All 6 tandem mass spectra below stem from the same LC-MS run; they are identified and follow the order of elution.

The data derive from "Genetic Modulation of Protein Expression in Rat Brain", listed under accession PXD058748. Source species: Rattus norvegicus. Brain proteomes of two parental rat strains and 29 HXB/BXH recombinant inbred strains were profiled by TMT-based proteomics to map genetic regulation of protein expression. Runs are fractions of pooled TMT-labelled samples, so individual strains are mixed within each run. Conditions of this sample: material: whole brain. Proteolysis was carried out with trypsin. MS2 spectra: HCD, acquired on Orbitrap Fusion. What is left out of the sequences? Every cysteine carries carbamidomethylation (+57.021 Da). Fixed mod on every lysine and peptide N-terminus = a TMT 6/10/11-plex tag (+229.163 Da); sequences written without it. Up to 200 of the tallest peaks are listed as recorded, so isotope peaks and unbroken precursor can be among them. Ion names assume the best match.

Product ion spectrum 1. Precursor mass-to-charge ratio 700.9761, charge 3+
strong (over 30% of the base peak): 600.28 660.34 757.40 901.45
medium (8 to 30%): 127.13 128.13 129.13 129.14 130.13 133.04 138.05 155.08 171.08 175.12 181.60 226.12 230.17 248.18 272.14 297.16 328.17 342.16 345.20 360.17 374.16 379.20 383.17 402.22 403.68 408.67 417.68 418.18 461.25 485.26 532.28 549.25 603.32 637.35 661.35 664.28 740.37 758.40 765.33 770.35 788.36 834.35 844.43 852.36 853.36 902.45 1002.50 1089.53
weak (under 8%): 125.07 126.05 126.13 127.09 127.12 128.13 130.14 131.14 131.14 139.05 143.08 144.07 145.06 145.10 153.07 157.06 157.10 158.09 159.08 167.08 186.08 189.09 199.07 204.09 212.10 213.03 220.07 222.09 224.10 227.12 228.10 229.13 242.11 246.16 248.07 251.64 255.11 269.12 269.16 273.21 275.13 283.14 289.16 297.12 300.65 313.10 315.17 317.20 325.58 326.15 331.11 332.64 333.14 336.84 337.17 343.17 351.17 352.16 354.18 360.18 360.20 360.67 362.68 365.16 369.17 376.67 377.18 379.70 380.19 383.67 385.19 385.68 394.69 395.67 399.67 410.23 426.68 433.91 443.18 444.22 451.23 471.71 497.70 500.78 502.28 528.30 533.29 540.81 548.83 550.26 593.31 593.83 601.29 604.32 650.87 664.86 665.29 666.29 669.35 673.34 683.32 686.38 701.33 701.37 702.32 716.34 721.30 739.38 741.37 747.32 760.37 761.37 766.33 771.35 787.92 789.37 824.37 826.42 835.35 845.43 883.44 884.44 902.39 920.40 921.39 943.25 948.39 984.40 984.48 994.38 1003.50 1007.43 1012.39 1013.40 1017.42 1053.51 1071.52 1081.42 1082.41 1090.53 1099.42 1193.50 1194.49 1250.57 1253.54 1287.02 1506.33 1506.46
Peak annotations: 175.12: y1, 289.16: y2, 360.20: y3, 461.25: y4, 532.28: y5, 603.32: y6, 660.34: y7, 757.40: y8, 379.20: y8++, 844.43: y9, 901.45: y10, 451.23: y10++, 1002.50: y11, 1089.53: y12, 345.20: b1, 402.22: b2, 549.25: b3, 664.28: b4, 765.33: b5, 852.36: b6, 1012.39: b7, 1099.42: b8, 158.09: y1-NH3, 272.14: y2-NH3, 343.17: y3-NH3, 444.22: y4-NH3, 739.38: y8-H2O, 740.37: y8-NH3, 826.42: y9-H2O, 883.44: y10-H2O, 984.48: y11-H2O, 1071.52: y12-H2O, 485.26: b3-CH4SO, 600.28: b4-CH4SO, 701.33: b5-CH4SO, 747.32: b5-H2O, 788.36: b6-CH4SO, 834.35: b6-H2O, 948.39: b7-CH4SO, 994.38: b7-H2O, 1081.42: b8-H2O, 1193.50: b10-CH4SO, 317.20: a1, 824.37: a6, 984.40: a7, 127.09: int PG-CO, 143.08: int AA, 145.06: int GS, 155.08: int PG, 159.08: int TG, 171.08: int TS-H2O, 189.09: int TS, 220.07: int SC-CO, 224.10: int GSP-H2O, 226.12: int PGA, 242.11: int GSP, 248.07: int SC, 297.16: int PGAA, 315.17: int AATA, 133.04: C(cam) immonium, 230.17: whole tag, 126.13: reporter, 127.12: reporter, 127.13: reporter, 128.13: reporter, 128.13: reporter, 129.13: reporter, 129.14: reporter, 130.13: reporter, 130.14: reporter, 131.14: reporter, 131.14: reporter, 227.12: int PGA iso1, 379.70: y8++ iso1, 533.29: y5 iso1, 550.26: b3 iso1, 601.29: b4-CH4SO iso1, 604.32: y6 iso1, 661.35: y7 iso1, 665.29: b4 iso1, 666.29: b4 iso2, 741.37: y8-NH3 iso1, 758.40: y8 iso1, 766.33: b5 iso1, 789.37: b6-CH4SO iso1, 835.35: b6-H2O iso1, 845.43: y9 iso1, 853.36: b6 iso1, 884.44: y10-H2O iso1, 902.45: y10 iso1, 1003.50: y11 iso1, 1013.40: b7 iso1, 1082.41: b8-H2O iso1, 1090.53: y12 iso1
Possible identities:
  DGM[Oxidation]DTSCSTGSPGAATANR - very strong
Chemical formula: C77[13C]4H134N25[15N]O35S2; Monoisotopic mass: 2099.9051 Da; Precursor error: +0.7 ppm; Share of listed intensity explained: 64%; Order taken from the database: none

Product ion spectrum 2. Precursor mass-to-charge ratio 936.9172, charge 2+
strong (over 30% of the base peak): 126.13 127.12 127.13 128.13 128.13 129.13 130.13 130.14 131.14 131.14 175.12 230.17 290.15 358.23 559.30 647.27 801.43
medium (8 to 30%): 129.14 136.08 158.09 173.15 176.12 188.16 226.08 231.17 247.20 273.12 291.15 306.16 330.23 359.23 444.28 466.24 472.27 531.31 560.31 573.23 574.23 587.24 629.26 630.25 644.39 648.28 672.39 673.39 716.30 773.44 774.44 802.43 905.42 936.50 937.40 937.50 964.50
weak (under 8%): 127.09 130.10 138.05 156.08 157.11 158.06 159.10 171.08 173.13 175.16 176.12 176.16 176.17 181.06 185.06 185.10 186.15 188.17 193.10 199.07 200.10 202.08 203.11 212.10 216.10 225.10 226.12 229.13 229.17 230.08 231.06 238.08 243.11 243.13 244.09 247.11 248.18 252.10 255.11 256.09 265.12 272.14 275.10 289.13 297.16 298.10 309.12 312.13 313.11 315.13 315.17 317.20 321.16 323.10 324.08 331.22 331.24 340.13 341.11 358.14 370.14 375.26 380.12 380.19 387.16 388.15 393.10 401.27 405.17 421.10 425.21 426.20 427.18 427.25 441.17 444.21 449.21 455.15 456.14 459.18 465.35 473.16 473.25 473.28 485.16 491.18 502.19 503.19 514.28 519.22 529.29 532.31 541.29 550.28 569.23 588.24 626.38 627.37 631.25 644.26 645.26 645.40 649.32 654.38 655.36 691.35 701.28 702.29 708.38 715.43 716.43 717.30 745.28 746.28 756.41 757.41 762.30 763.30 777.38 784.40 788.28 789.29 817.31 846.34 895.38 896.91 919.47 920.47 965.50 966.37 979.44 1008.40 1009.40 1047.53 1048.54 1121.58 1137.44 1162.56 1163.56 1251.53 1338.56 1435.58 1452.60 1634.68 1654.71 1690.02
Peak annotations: 175.12: y1, 290.15: y2, 405.17: y3, 519.22: y4, 647.27: y5, 762.30: y6, 701.28: y11++, 358.23: b1, 472.27: b2, 559.30: b3, 672.39: b4, 801.43: b5, 964.50: b6, 157.11: y1-H2O, 158.09: y1-NH3, 272.14: y2-H2O, 273.12: y2-NH3, 387.16: y3-H2O, 388.15: y3-NH3, 502.19: y4-NH3, 629.26: y5-H2O, 630.25: y5-NH3, 745.28: y6-NH3, 1008.40: y8-CH4SO, 1137.44: y9-CH4SO, 541.29: b3-H2O, 654.38: b4-H2O, 655.36: b4-NH3, 784.40: b5-NH3, 1047.53: b7-CH4SO, 1162.56: b8-CH4SO, 330.23: a1, 444.28: a2, 531.31: a3, 644.39: a4, 773.44: a5, 936.50: a6, 202.08: int NS, 216.10: int DQ-CO, 230.08: int ND, 231.06: int DD, 243.11: int QN, 243.13: int LE, 244.09: int DQ, 297.16: int NSL-H2O, 315.17: int NSL, 358.14: int DQN, 444.21: int NSLE, 473.16: int DQND, 136.08: Y immonium, 230.17: whole tag, 126.13: reporter, 127.12: reporter, 127.13: reporter, 128.13: reporter, 128.13: reporter, 129.13: reporter, 129.14: reporter, 130.13: reporter, 130.14: reporter, 131.14: reporter, 131.14: reporter, 176.12: y1 iso1, 231.17: whole tag iso1, 291.15: y2 iso1, 331.24: a1 iso1, 359.23: b1 iso1, 473.28: b2 iso1, 503.19: y4-NH3 iso1, 532.31: a3 iso1, 560.31: b3 iso1, 631.25: y5-NH3 iso1, 645.40: a4 iso1, 648.28: y5 iso1, 673.39: b4 iso1, 763.30: y6 iso1, 774.44: a5 iso1, 802.43: b5 iso1, 937.50: a6 iso1, 965.50: b6 iso1, 1009.40: y8-CH4SO iso1, 1048.54: b7-CH4SO iso1
Possible identities:
  QNSLEYM[Oxidation]DQNDDR - very strong
Chemical formula: C72[13C]4H118N21[15N]O31S; Monoisotopic mass: 1871.8159 Da; Precursor error: +2.1 ppm; Share of listed intensity explained: 76%; Order taken from the database: none

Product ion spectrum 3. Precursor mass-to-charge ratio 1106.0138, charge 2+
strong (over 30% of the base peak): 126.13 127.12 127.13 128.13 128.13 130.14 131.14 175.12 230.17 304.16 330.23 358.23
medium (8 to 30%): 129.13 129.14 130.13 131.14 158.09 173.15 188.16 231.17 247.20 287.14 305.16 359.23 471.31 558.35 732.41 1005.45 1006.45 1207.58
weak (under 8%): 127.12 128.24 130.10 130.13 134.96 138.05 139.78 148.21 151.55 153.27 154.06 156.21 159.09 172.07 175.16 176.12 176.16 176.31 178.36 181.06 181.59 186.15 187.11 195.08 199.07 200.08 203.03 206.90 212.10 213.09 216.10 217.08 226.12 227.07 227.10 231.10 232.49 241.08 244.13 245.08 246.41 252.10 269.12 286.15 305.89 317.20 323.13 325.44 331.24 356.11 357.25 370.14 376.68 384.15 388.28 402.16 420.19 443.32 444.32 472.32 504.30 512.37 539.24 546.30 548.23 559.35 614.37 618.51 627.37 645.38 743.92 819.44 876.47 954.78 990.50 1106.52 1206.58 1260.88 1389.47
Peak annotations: 175.12: y1, 304.16: y2, 548.23: y4, 1005.45: y8, 358.23: b1, 471.31: b2, 558.35: b3, 645.38: b4, 732.41: b5, 819.44: b6, 876.47: b7, 990.50: b8, 1206.58: b10, 158.09: y1-NH3, 286.15: y2-H2O, 287.14: y2-NH3, 402.16: y3-NH3, 627.37: b4-H2O, 330.23: a1, 443.32: a2, 172.07: int GN, 199.07: int TD-H2O, 213.09: int TE-H2O, 216.10: int NT, 217.08: int TD, 227.07: int ED-H2O, 231.10: int TE, 245.08: int ED, 230.17: whole tag, 126.13: reporter, 127.12: reporter, 127.12: reporter, 127.13: reporter, 128.13: reporter, 128.13: reporter, 129.13: reporter, 129.14: reporter, 130.13: reporter, 130.13: reporter, 130.14: reporter, 131.14: reporter, 131.14: reporter, 159.09: y1-NH3 iso1, 176.12: y1 iso1, 231.17: whole tag iso1, 305.16: y2 iso1, 331.24: a1 iso1, 359.23: b1 iso1, 472.32: b2 iso1, 559.35: b3 iso1, 1006.45: y8 iso1, 1207.58: b10 iso1
Possible identities:
  QLSSSSGNTDVQTEEDER - very strong
Chemical formula: C84[13C]4H144N25[15N]O40; Monoisotopic mass: 2210.0138 Da; Precursor error: -0.3 ppm; Share of listed intensity explained: 81%; Order taken from the database: T9-D10, V11-E14, E15-D16

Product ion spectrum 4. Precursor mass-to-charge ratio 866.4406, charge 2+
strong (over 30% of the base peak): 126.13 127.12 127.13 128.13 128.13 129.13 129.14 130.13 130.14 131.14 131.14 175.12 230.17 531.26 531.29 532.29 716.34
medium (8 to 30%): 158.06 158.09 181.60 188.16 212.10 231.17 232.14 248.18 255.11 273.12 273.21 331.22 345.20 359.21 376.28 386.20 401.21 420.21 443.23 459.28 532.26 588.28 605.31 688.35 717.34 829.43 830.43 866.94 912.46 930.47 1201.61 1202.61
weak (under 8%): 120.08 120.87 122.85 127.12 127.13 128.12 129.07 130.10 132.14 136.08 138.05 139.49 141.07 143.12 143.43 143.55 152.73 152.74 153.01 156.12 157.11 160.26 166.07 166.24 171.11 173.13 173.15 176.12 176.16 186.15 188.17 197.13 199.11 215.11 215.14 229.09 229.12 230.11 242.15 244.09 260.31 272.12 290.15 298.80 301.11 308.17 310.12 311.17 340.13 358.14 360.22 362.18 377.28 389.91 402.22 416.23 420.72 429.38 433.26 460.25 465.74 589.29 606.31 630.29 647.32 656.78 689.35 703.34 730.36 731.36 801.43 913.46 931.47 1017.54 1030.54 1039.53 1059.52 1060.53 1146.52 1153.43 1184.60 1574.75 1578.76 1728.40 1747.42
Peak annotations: 175.12: y1, 290.15: y2, 460.25: y4, 531.29: y5, 703.34: y7, 1201.61: y12, 359.21: b1, 416.23: b2, 531.26: b3, 588.28: b4, 716.34: b5, 829.43: b6, 930.47: b7, 157.11: y1-H2O, 158.09: y1-NH3, 273.12: y2-NH3, 386.20: y3-NH3, 443.23: y4-NH3, 1184.60: y12-NH3, 912.46: b7-H2O, 331.22: a1, 688.35: a5, 801.43: a6, 129.07: int AG, 143.12: int GL-CO, 171.11: int GL, 197.13: int LT-H2O, 215.14: int LT, 229.12: int LD, 242.15: int QL, 244.09: int GDA, 272.12: int VGD, 301.11: int DGQ, 358.14: int GDGQ, 230.17: whole tag, 126.13: reporter, 127.12: reporter, 127.12: reporter, 127.13: reporter, 127.13: reporter, 128.12: reporter, 128.13: reporter, 128.13: reporter, 129.13: reporter, 129.14: reporter, 130.13: reporter, 130.14: reporter, 131.14: reporter, 131.14: reporter, 132.14: reporter iso1, 176.12: y1 iso1, 231.17: whole tag iso1, 360.22: b1 iso1, 532.26: b3 iso1, 532.29: y5 iso1, 589.29: b4 iso1, 689.35: a5 iso1, 717.34: b5 iso1, 830.43: b6 iso1, 913.46: b7-H2O iso1, 931.47: b7 iso1
Possible identities:
  EGDGQLTVGDAGLDR - very strong
Chemical formula: C68[13C]4H119N20[15N]O28; Monoisotopic mass: 1730.8638 Da; Precursor error: +1.6 ppm; Share of listed intensity explained: 77%; Order taken from the database: G9-D10, G12-L13

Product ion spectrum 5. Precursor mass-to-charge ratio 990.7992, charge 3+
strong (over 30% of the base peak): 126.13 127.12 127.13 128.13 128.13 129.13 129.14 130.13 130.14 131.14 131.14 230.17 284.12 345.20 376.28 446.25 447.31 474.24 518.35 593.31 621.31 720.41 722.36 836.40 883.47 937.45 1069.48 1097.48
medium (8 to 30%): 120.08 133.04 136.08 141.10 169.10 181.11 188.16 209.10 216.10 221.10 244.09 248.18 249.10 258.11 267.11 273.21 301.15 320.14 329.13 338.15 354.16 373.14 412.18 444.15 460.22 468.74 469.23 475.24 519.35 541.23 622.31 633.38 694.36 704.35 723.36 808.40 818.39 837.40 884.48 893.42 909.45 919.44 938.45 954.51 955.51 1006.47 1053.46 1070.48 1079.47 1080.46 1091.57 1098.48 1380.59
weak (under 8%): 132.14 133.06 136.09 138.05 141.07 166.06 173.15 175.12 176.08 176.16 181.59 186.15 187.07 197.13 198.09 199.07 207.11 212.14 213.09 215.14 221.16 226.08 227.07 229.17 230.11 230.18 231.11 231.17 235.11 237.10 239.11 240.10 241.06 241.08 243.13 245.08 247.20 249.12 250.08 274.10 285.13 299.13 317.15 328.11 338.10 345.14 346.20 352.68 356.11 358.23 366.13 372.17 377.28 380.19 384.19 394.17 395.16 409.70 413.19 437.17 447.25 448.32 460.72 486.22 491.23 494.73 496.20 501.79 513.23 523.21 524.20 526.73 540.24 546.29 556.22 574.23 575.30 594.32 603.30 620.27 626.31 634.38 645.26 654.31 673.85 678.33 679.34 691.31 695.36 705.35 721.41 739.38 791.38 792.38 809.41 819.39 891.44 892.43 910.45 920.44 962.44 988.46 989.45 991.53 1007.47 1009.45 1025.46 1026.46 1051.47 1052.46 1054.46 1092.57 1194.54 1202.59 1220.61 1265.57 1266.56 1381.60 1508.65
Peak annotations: 376.28: y1, 447.31: y2, 518.35: y3, 633.38: y4, 720.41: y5, 883.47: y6, 954.51: y7, 1091.57: y8, 546.29: y8++, 1220.61: y9, 345.20: b1, 474.24: b2, 621.31: b3, 722.36: b4, 836.40: b5, 937.45: b6, 1097.48: b7, 1194.54: b8, 1265.57: b9, 1380.59: b10, 1508.65: b11, 603.30: b3-H2O, 704.35: b4-H2O, 818.39: b5-H2O, 919.44: b6-H2O, 1079.47: b7-H2O, 446.25: a2, 593.31: a3, 694.36: a4, 808.40: a5, 909.45: a6, 1069.48: a7, 141.10: int PA-CO, 169.10: int PA, 181.11: int HA-CO, 187.07: int AD, 198.09: int TN-H2O, 207.11: int AY-CO, 209.10: int HA, 215.14: int EI-CO, 216.10: int TN, 230.11: int QE-CO, 231.11: int FT-H2O, 235.11: int AY, 239.11: int EH-CO, 240.10: int QE-H2O, 243.13: int EI, 244.09: int DQ, 249.10: int EH-H2O, 249.12: int FT, 258.11: int QE, 267.11: int EH, 274.10: int SDA, 284.12: int PAD, 299.13: int TNT-H2O, 317.15: int TNT, 320.14: int EHA-H2O, 329.13: int CPA, 338.15: int EHA, 345.14: int SDAA, 366.13: int YSD, 372.17: int HAY, 373.14: int DQE, 380.19: int IEH, 412.18: int PADQ, 437.17: int AYSD, 444.15: int CPAD, 486.22: int DQEI, 541.23: int PADQE, 654.31: int PADQEI, 120.08: F immonium, 133.04: C(cam) immonium, 136.08: Y immonium, 230.17: whole tag, 126.13: reporter, 127.12: reporter, 127.13: reporter, 128.13: reporter, 128.13: reporter, 129.13: reporter, 129.14: reporter, 130.13: reporter, 130.14: reporter, 131.14: reporter, 131.14: reporter, 132.14: reporter iso1, 231.17: whole tag iso1, 285.13: int PAD iso1, 346.20: b1 iso1, 377.28: y1 iso1, 413.19: int PADQ iso1, 447.25: a2 iso1, 448.32: y2 iso1, 475.24: b2 iso1, 519.35: y3 iso1, 594.32: a3 iso1, 622.31: b3 iso1, 634.38: y4 iso1, 695.36: a4 iso1, 705.35: b4-H2O iso1, 721.41: y5 iso1, 723.36: b4 iso1, 809.41: a5 iso1, 819.39: b5-H2O iso1, 837.40: b5 iso1, 884.48: y6 iso1, 910.45: a6 iso1, 920.44: b6-H2O iso1, 938.45: b6 iso1, 955.51: y7 iso1, 1070.48: a7 iso1, 1080.46: b7-H2O iso1, 1092.57: y8 iso1, 1098.48: b7 iso1, 1266.56: b9 iso1, 1381.60: b10 iso1
Possible identities:
  DEFTNTCPADQEIEHAYSDAAK - very strong
Chemical formula: C121[13C]8H194N30[15N]2O46S; Monoisotopic mass: 2969.3755 Da; Precursor error: +0.1 ppm; Share of listed intensity explained: 84%; Order taken from the database: E12-I13

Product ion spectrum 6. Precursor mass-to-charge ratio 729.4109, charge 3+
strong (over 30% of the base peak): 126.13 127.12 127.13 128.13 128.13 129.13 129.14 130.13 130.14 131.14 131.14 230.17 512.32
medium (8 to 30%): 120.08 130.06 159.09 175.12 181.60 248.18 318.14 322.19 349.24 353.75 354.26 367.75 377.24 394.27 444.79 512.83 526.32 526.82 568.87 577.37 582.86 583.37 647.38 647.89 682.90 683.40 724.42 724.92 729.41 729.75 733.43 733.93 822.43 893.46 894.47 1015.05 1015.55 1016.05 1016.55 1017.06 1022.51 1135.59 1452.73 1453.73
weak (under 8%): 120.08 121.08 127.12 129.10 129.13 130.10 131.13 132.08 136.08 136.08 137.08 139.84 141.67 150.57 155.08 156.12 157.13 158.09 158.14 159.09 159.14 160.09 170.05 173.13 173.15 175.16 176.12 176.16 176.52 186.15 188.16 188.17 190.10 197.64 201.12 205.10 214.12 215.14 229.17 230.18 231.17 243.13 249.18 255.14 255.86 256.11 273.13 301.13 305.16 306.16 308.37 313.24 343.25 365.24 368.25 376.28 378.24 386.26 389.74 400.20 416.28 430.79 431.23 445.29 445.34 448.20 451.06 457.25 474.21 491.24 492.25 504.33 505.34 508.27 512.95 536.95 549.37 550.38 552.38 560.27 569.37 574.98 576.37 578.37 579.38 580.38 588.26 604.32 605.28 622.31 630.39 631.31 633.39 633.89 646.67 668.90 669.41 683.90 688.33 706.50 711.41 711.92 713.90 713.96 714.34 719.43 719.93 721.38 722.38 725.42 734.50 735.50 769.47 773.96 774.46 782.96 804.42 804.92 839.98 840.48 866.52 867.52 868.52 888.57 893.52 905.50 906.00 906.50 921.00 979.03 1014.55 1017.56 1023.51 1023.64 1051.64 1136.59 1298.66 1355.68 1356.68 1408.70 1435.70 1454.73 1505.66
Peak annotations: 175.12: y1, 322.19: y2, 508.27: y3, 622.31: y4, 721.38: y5, 822.43: y6, 893.46: y7, 1022.51: y8, 1135.59: y9, 1298.66: y10, 1355.68: y11, 1452.73: y12, 905.50: y13++, 377.24: b1, 734.50: b2, 367.75: b2++, 416.28: b3++, 888.57: b4, 444.79: b4++, 1051.64: b5, 526.32: b5++, 582.86: b6++, 647.38: b7++, 682.90: b8++, 733.43: b9++, 782.96: b10++, 839.98: b11++, 158.09: y1-NH3, 305.16: y2-NH3, 491.24: y3-NH3, 605.28: y4-NH3, 804.42: y6-H2O, 1435.70: y12-NH3, 724.42: b9-H2O++, 773.96: b10-H2O++, 349.24: a1, 706.50: a2, 1023.64: a5, 729.41: prec+++, 155.08: int PG, 173.13: int TV-CO, 201.12: int TV, 214.12: int VN, 215.14: int LE-CO, 243.13: int LE, 273.13: int NW-CO, 301.13: int NW, 318.14: int PGY, 400.20: int VNW, 431.23: int PGYL, 448.20: int NWF, 560.27: int PGYLE, 631.31: int PGYLEA, 120.08: F immonium, 136.08: Y immonium, 159.09: W immonium, 230.17: whole tag, 126.13: reporter, 127.12: reporter, 127.12: reporter, 127.13: reporter, 128.13: reporter, 128.13: reporter, 129.13: reporter, 129.13: reporter, 129.14: reporter, 130.13: reporter, 130.14: reporter, 131.13: reporter, 131.14: reporter, 131.14: reporter, 121.08: F immonium iso1, 137.08: Y immonium iso1, 160.09: W immonium iso1, 176.12: y1 iso1, 231.17: whole tag iso1, 368.25: b2++ iso1, 378.24: b1 iso1, 445.29: b4++ iso1, 492.25: y3-NH3 iso1, 526.82: b5++ iso1, 583.37: b6++ iso1, 647.89: b7++ iso1, 683.40: b8++ iso1, 683.90: b8++ iso2, 722.38: y5 iso1, 724.92: b9-H2O++ iso1, 725.42: b9-H2O++ iso2, 729.75: prec+++ iso1, 733.93: b9++ iso1, 735.50: b2 iso1, 840.48: b11++ iso1, 894.47: y7 iso1, 906.00: y13++ iso1, 906.50: y13++ iso2, 1023.51: y8 iso1, 1136.59: y9 iso1, 1356.68: y11 iso1, 1453.73: y12 iso1, 1454.73: y12 iso2
Possible identities:
  FKPGYLEATVNWFR - very strong
Chemical formula: C100[13C]8H158N22[15N]2O24; Monoisotopic mass: 2185.2090 Da; Precursor error: +0.9 ppm; Share of listed intensity explained: 73%; Order taken from the database: none